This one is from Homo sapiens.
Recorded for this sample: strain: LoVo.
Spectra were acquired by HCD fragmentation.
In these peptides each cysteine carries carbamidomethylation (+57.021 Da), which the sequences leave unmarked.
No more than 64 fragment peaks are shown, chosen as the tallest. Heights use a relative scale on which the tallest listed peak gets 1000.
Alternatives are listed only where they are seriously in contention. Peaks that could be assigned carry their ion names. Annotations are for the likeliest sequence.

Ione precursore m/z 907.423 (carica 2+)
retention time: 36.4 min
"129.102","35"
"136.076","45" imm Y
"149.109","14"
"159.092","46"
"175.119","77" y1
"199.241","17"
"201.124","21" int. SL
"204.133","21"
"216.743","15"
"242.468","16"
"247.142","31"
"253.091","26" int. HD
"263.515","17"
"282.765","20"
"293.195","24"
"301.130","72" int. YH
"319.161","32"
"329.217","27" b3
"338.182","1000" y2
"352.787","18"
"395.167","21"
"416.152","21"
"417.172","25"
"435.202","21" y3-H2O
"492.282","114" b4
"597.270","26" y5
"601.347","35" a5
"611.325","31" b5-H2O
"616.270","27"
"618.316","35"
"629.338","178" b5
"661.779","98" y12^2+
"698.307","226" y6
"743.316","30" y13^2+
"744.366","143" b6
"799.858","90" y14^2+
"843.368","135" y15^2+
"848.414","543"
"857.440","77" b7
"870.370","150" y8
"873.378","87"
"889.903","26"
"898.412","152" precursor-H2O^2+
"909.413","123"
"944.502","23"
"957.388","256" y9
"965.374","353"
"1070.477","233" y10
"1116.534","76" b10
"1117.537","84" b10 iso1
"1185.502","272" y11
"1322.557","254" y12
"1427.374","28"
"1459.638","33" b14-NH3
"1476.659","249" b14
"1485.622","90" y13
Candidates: {"KSLYHDISGDTSGDYR": "99%"}
Molecular formula: C77H116N22O29 | Calculated mass: 1812.8279 Da | Matched intensity: 73% | Source protein: Annexin A11 (ANXA11, P50995) | Species: Homo sapiens | Measured neutral mass: 1812.831 Da